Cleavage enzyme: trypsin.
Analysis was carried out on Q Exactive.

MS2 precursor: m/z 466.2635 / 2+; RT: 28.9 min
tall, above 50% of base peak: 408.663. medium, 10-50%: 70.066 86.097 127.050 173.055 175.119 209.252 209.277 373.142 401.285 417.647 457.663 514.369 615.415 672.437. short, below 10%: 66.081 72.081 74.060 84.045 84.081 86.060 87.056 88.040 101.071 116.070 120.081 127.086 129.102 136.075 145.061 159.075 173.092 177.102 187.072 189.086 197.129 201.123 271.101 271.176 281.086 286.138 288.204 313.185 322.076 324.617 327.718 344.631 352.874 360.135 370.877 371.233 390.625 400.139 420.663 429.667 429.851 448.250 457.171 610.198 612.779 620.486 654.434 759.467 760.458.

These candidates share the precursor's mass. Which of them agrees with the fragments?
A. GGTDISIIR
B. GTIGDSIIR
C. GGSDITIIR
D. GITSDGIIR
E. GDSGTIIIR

(E)

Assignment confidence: 99%
Fragment ions: y1 = 175.119; y2 = 288.204; y3 = 401.285; y4 = 514.369; y5 = 615.415; y6 = 672.437; y7 = 759.467; b2 = 173.055; y2-NH3 = 271.176; y6-H2O = 654.434; y6-H2O++ = 327.718; y7-H2O++ = 371.233; a2 = 145.061; T immonium = 74.060; L/I immonium = 86.097; D immonium = 88.040